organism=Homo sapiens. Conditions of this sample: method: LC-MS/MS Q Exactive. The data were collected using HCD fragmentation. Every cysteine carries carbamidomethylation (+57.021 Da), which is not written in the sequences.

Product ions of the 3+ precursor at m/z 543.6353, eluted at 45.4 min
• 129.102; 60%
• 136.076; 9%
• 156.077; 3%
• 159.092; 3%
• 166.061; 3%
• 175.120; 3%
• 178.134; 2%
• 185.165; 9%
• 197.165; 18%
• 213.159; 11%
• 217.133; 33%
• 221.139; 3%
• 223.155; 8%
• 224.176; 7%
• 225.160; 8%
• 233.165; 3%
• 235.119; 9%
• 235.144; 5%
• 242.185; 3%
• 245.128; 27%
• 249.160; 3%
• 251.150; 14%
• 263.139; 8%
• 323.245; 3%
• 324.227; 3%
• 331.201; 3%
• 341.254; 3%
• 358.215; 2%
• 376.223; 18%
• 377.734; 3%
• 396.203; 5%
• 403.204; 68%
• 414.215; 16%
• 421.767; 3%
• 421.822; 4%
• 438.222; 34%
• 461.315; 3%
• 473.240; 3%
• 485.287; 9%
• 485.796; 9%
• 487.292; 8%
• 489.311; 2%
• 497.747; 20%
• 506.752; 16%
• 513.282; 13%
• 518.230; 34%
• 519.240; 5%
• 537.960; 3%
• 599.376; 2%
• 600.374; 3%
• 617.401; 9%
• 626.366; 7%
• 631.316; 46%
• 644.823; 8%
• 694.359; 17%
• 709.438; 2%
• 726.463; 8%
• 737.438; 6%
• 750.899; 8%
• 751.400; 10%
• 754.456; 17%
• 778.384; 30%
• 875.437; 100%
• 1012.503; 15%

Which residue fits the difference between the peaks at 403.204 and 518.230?
The spacing comes out at 115.026. That corresponds to aspartate (D), residue mass 115.027.

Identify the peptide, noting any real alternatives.
1. KLVYIHPFIDGNGR (99%)

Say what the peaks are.
imm. Y = 136.076 | y1 = 175.120 | internal LV-CO = 185.165 | internal LV = 213.159 | internal PF-CO = 217.133 | internal IH-CO = 223.155 | b2-H2O = 224.176 | b2-NH3 = 225.160 | internal HP = 235.119 | internal VY-CO = 235.144 | b2 = 242.185 | internal PF = 245.128 | internal IH = 251.150 | internal VY = 263.139 | b3-H2O = 323.245 | b3-NH3 = 324.227 | b3 = 341.254 | internal PFI = 358.215 | internal LVY = 376.223 | b6²⁺ = 377.734 | y4 = 403.204 | internal YIH = 414.215 | y8²⁺ = 438.222 | internal PFID = 473.240 | b4-NH3 = 487.292 | y9-H2O²⁺ = 497.747 | y9²⁺ = 506.752 | internal VYIH = 513.282 | y5 = 518.230 | p-NH3³⁺ = 537.960 | b5-NH3 = 600.374 | b5 = 617.401 | y6 = 631.316 | y11²⁺ = 644.823 | y12²⁺ = 694.359 | a6 = 726.463 | b6-NH3 = 737.438 | y13²⁺ = 750.899 | y13²⁺ M+1 = 751.400 | b6 = 754.456 | y7 = 778.384 | y8 = 875.437 | y9 = 1012.503

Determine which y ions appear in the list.
y1, y4, y5, y6, y7, y8, y9, y11, y12 and y13.

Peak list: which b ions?
b2, b3, b5 and b6.

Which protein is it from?
Protein adenylyltransferase FICD (FICD, Q9BVA6), residues 358 to 371.